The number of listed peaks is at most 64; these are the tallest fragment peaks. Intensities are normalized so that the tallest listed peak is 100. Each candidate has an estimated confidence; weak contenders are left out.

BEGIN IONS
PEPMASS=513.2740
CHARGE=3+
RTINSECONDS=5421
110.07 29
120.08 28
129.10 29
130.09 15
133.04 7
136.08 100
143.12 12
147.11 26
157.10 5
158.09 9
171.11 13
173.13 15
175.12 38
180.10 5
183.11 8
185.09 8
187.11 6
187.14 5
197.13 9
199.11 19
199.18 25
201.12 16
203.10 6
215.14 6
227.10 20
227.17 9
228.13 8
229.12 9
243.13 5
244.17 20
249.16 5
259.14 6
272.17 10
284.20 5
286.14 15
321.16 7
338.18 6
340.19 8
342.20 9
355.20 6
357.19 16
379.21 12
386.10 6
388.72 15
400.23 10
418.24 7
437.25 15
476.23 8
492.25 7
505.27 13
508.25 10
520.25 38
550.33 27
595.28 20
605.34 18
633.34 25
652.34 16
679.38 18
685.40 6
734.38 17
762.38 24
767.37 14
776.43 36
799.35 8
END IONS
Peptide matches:
#1 RAEYLEPEIVYR (0.99)
Molecular formula: C70H108N18O21 | Calculated mass: 1536.7936 Da | Error: +4.2 ppm | Matched intensity: 45% | Bonds covered: 9 of 11 | Protein: dolichyl-phosphate beta-glucosyltransferase (algn-5, Q8WSL9) | Protein's organism: Caenorhabditis elegans | Order not fixed by the main ion series: R1-E3
Ion assignments:
- 175.12: y1
- 338.18: y2
- 437.25: y3
- 550.33: y4
- 679.38: y5
- 340.19: y5(2+)
- 776.43: y6
- 388.72: y6(2+)
- 357.19: b3
- 520.25: b4
- 633.34: b5
- 762.38: b6
- 158.09: y1-NH3
- 321.16: y2-NH3
- 492.25: a4
- 605.34: a5
- 734.38: a6
- 342.20: internal EIV
- 136.08: immonium Y

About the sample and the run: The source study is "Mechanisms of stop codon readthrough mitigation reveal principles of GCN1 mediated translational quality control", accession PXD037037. The study covers Caenorhabditis elegans and Homo sapiens. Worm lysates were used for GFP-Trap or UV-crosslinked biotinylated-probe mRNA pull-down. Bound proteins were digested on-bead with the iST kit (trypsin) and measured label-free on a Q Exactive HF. The proteins underwent trypsin digestion. The instrument was Q Exactive HF, and the fragmentation method was HCD.